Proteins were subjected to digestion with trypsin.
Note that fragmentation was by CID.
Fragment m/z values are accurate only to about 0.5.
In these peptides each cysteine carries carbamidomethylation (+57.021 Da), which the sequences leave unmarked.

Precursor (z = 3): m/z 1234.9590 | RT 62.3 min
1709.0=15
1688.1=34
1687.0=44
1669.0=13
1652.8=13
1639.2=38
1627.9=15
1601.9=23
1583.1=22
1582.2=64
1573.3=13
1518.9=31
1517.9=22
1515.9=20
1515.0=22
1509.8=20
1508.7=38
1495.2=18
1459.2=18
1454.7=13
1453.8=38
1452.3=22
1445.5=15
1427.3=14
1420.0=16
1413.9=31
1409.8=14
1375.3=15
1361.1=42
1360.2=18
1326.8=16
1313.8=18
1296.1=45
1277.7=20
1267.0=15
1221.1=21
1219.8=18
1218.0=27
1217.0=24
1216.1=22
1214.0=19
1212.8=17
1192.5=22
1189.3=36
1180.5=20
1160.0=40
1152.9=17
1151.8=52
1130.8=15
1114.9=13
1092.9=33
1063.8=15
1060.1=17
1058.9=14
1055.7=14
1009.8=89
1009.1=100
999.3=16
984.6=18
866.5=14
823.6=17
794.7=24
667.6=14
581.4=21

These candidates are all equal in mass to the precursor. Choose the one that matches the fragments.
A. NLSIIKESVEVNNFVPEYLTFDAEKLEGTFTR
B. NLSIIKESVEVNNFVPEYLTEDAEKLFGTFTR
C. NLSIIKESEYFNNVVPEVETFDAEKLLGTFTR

Result: A, NLSIIKESVEVNNFVPEYLTFDAEKLEGTFTR. How many b and y ions does each candidate match? 20 for A, 17 for B and 5 for C.

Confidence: secure
Annotated peaks: {"581.4": "y5+", "823.6": "y7+", "1151.8": "y10+", "1267.0": "y11+", "1413.9": "y12+", "1515.0": "y13+", "1627.9": "y14+", "1009.1": "y17++", "1058.9": "y18++", "1189.3": "y20++", "1296.1": "y22++", "1360.2": "y23++", "1409.8": "y24++", "1517.9": "y26++", "1582.2": "y27++", "1092.9": "y28+++", "984.6": "b9+", "1212.8": "b11+", "1326.8": "b12+", "794.7": "b14++", "1687.0": "b15+", "1063.8": "y9-NH3+", "1669.0": "b15-H2O+", "1152.9": "y10+ M+1", "1515.9": "y13+ M+1", "1688.1": "b15+ M+1"}